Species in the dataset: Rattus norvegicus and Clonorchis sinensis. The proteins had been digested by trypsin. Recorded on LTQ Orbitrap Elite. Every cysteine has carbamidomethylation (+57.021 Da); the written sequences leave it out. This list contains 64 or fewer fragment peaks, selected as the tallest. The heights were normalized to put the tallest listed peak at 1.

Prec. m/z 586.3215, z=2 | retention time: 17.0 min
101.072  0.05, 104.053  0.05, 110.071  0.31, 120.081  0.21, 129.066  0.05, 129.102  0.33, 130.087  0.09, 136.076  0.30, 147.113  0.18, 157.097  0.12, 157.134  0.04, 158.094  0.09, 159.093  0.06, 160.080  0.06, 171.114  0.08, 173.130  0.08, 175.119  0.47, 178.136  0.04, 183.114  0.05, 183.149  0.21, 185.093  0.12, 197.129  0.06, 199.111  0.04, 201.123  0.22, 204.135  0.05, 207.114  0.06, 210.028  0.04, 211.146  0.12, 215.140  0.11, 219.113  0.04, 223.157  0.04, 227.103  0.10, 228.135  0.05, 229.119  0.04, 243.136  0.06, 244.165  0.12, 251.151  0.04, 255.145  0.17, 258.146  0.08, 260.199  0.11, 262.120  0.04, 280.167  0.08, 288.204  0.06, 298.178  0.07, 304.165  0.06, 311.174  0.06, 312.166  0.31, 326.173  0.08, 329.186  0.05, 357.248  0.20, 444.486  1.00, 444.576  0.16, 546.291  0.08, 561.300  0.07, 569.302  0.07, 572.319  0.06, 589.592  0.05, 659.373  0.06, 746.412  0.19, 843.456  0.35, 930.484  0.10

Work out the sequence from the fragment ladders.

Neutral precursor mass: 1170.628 Da, from m/z 586.3215 at charge 2+.

y series read C-terminus first; origin at water plus a proton (19.018):
y1 175.119: +156.101 = R
y2 304.165: +129.046 = E
y4 546.291: +242.126 = a gap, perhaps E + L/I, or K + N
y5 659.373: +113.082 = L/I
y6 746.412: +87.039 = S
y7 843.456: +97.044 = P
y8 930.484: +87.028 = S
Remainder from the last y ion to MH+: 241.15 = a gap, perhaps L/I + Q

b ladder from the N-terminus, baseline proton = 1.007:
b 129.066: +128.059 = a gap, perhaps Q, or A + G
b 329.186: +200.120 = a gap, perhaps L/I + S, or T + V

Joining the ladders at b 129.066 and y 930.484: 113.09 = L/I

Sequence with mass gaps: [gap 128.059]LSPSL[gap 242.126]ER. Read L as L or I.

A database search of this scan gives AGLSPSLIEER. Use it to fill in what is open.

128.059 Da is AG, whose residues add up to 128.059.
242.126 Da is IE, whose residues add up to 242.127.
The whole peptide comes to 1170.624 Da, against 1170.628 measured.

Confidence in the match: 99%
Assigned peaks: y1 175.12, y7 843.46, y6 746.41, y8 930.48, y1-NH3 158.09, LSP-H2O internal 280.17, y4 546.29, GLS internal 258.15, LSP internal 298.18, y2 304.17, b4-H2O 311.17, y5 659.37, b4 329.19, a2 101.07, b2 129.07